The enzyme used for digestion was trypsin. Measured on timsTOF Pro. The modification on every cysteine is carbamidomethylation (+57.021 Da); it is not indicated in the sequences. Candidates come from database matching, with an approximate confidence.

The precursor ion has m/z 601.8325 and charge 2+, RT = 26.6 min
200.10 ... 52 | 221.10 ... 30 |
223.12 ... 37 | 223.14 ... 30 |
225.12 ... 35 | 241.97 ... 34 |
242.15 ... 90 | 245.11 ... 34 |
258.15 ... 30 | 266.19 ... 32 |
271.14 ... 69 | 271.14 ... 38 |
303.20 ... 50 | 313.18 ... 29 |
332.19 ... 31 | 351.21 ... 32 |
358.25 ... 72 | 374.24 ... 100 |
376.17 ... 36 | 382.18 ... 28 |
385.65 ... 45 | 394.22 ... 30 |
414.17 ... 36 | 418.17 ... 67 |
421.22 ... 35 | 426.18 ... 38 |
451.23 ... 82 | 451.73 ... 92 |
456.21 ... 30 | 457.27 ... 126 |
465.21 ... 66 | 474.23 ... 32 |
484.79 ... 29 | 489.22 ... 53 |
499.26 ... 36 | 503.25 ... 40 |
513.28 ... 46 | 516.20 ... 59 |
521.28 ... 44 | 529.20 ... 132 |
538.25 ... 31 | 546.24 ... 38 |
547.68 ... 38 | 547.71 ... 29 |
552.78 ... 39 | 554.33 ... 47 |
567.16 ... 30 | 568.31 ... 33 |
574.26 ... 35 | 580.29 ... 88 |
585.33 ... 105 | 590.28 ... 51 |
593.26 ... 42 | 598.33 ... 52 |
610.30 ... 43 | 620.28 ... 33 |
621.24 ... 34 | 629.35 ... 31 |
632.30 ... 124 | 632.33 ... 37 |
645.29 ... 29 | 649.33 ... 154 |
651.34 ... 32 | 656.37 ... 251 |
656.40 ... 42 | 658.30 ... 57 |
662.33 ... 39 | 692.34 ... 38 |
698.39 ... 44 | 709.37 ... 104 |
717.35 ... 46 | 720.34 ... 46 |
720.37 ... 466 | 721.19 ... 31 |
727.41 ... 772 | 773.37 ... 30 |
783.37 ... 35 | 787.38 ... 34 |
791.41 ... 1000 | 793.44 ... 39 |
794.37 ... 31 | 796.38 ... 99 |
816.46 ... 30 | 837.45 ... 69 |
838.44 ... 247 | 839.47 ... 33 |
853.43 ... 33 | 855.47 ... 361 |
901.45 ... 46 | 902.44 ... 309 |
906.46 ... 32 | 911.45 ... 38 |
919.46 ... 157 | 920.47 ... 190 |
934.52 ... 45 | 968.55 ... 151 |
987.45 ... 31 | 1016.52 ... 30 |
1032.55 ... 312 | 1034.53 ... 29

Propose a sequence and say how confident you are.
AVLQAAQM[+15.9949]AGVK, 99%

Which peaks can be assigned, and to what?
- 266.19: b3-H2O
- 303.20: y3
- 374.24: y4
- 418.17: internal AAQM[+15.9949]
- 451.73: y9-NH3²⁺
- 457.27: y5-CH4SO
- 521.28: y5
- 554.33: b6
- 585.33: y6-CH4SO
- 632.30: y6-NH3
- 649.33: y6
- 656.37: y7-CH4SO
- 720.37: y7
- 727.41: y8-CH4SO
- 791.41: y8
- 855.47: y9-CH4SO
- 902.44: y9-NH3
- 919.46: y9
- 968.55: y10-CH4SO
- 1032.55: y10

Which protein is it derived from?
Hypoxia up-regulated protein 1 (GSONMT00077567001, A0A060VZD9, Oncorhynchus mykiss), residues 206 to 217 (shared; other genes: 13).

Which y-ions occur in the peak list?
y3, y4, y5, y6, y7, y8, y9 and y10.

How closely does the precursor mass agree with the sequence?
Taking 601.8317 as the calculated m/z, the error equals +1.3 ppm.